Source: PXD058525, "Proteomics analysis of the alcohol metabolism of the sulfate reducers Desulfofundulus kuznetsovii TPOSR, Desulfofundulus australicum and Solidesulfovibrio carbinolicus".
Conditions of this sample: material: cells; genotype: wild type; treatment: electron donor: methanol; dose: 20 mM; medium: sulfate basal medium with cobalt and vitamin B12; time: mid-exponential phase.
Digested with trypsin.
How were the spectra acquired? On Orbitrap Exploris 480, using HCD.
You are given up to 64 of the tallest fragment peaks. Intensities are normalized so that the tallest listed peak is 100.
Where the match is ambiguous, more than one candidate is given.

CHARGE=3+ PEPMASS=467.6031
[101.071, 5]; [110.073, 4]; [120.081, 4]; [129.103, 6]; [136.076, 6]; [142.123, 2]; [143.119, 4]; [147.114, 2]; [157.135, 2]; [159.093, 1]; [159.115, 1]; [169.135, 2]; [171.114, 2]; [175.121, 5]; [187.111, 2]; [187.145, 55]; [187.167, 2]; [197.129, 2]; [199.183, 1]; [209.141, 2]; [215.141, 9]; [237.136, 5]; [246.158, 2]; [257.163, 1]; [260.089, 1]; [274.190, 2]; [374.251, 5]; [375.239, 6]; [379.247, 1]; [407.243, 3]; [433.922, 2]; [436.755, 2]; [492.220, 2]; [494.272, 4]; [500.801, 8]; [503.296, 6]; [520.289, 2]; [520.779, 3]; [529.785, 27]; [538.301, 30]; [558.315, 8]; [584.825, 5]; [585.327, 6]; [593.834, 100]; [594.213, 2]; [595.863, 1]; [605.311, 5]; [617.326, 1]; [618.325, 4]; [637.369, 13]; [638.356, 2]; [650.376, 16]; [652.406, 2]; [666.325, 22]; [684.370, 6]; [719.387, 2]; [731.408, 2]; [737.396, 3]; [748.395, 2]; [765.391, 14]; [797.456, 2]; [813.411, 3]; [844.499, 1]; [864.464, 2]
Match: TLADRILDEARK (prob. 0.99)
Elemental formula: C59H105N19O20
Share of listed intensity explained: 52%
Protein: Ribonuclease Y (rny, A0A4P6HP30)
Neutral mass: 1399.787 Da
Stretches of unproven order: A10-R11
Assigned peaks:
[101.071, 5] [none]; [110.073, 4] [none]; [120.081, 4] [none]; [129.103, 6] [y1-H2O]; [136.076, 6] [none]; [142.123, 2] [none]; [143.119, 4] [none]; [147.114, 2] [y1]; [157.135, 2] [none]; [159.093, 1] [none]; [159.115, 1] [none]; [169.135, 2] [none]; [171.114, 2] [none]; [175.121, 5] [none]; [187.111, 2] [none]; [187.145, 55] [a2]; [187.167, 2] [none]; [197.129, 2] [b2-H2O]; [199.183, 1] [none]; [209.141, 2] [none]; [215.141, 9] [b2]; [237.136, 5] [none]; [246.158, 2] [none]; [257.163, 1] [none]; [260.089, 1] [none]; [274.190, 2] [none]; [374.251, 5] [y3]; [375.239, 6] [none]; [379.247, 1] [none]; [407.243, 3] [none]; [433.922, 2] [y11^3]; [436.755, 2] [none]; [492.220, 2] [none]; [494.272, 4] [none]; [500.801, 8] [y8^2]; [503.296, 6] [y4]; [520.289, 2] [none]; [520.779, 3] [none]; [529.785, 27] [none]; [538.301, 30] [none]; [558.315, 8] [y9^2]; [584.825, 5] [y10-H2O^2]; [585.327, 6] [y10-H2O^2 M+1]; [593.834, 100] [y10^2]; [594.213, 2] [none]; [595.863, 1] [none]; [605.311, 5] [none]; [617.326, 1] [none]; [618.325, 4] [y5]; [637.369, 13] [none]; [638.356, 2] [none]; [650.376, 16] [y11^2]; [652.406, 2] [none]; [666.325, 22] [none]; [684.370, 6] [none]; [719.387, 2] [none]; [731.408, 2] [y6]; [737.396, 3] [none]; [748.395, 2] [none]; [765.391, 14] [none]; [797.456, 2] [none]; [813.411, 3] [none]; [844.499, 1] [y7]; [864.464, 2] [none]
Likely interfering peptide: HVGLSGDVVYTVR (3+, m/z 467.92): y1 175.121, b2 237.136, y2 274.190, y3 375.239, b4 407.243, b5 494.272, y4 538.301, y5 637.369, b7 666.325, b8 765.391, b9 864.464